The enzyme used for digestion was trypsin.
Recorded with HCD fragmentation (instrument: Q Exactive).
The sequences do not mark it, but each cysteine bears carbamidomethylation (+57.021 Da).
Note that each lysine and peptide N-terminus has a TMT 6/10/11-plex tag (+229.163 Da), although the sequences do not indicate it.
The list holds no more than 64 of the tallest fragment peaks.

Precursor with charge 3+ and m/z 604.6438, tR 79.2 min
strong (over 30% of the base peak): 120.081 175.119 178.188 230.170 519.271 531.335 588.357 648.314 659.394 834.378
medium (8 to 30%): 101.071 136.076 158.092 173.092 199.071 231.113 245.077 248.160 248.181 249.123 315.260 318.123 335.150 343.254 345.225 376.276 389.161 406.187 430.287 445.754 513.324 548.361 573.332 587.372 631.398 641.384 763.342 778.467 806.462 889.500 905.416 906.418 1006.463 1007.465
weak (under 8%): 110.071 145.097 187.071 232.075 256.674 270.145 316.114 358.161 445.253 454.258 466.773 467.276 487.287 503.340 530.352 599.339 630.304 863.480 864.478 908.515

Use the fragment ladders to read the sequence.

A neutral mass of 1810.910 Da follows from the precursor at m/z 604.6438 with charge 3+.

y series | from C-terminus | start H2O + H+ (19.018):
y1 175.119: +156.101 = R
y2 335.150: +160.031 = C(+57.02)
y3 406.187: +71.037 = A
y4 519.271: +113.084 = L/I
y5 648.314: +129.043 = E
y6 763.342: +115.028 = tentatively D
y7 834.378: +71.036 = A
y8 905.416: +71.038 = A
y9 1006.463: +101.047 = T
From: last y ion; to: whole peptide (MH+); difference: 805.45 = an unread stretch

b ions in order from the N-terminus, measured from a proton (1.007):
b1 343.254: +342.247 = L/I with the terminal +229.16
b2 430.287: +87.033 = S
b3 531.335: +101.048 = T
b4 659.394: +128.059 = Q
b5 806.462: +147.068 = F

These steps get as far as LSTQFTAA{115.028}ELACR, leaving the gaps open. Read L as L or I.

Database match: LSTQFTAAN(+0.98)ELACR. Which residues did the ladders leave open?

N(+0.98) accounts for the 115.028 gap (calc. 115.027).
Its calculated mass is 1810.909 Da, and the precursor gives 1810.910.

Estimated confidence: firm, 99%
Fragment ions: immonium Q at 101.071, immonium F at 120.081, internal-TA-CO at 145.097, y1-NH3 at 158.092, internal-TA at 173.092, y1 at 175.119, internal-AN(+0.98) at 187.071, intact tag at 230.170, internal-FT-H2O at 231.113, internal-AC at 232.075, internal-N(+0.98)E at 245.077, internal-FT at 249.123, a1 at 315.260, internal-AN(+0.98)E at 316.114, y2-NH3 at 318.123, y2 at 335.150, b1 at 343.254, internal-N(+0.98)EL at 358.161, y3-NH3 at 389.161, y3 at 406.187, b2 at 430.287, a3 at 503.340, b3-H2O at 513.324, y4 at 519.271, b3 at 531.335, y5-H2O at 630.304, a4 at 631.398, b4-H2O at 641.384, y5 at 648.314, b4 at 659.394, y6 at 763.342, a5 at 778.467, b5 at 806.462, y7 at 834.378, b6-H2O at 889.500, y8 at 905.416, y9 at 1006.463